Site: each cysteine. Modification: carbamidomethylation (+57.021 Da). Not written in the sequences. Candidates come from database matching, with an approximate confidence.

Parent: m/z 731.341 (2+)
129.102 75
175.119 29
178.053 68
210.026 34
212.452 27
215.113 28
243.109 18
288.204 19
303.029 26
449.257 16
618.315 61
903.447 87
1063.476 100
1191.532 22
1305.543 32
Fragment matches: 175.119 = y1 | 288.204 = y2 | 618.315 = y5 | 903.447 = y8 | 1063.476 = y9 | 1191.532 = y11 | 129.102 = a2 | 243.109 = internal GGGA
Candidate sequences:
  GVGGGACGDLSNEIR: good
Explained intensity: 64%; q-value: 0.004; Neutral mass: 1460.667 Da

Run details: Experimental condition: organism: soil microbial community; material: topsoil (0-10 cm, composite); extract: SDS boiling extraction, in-gel tryptic digest. The proteins underwent trypsin digestion. Measured on Q Exactive (HCD).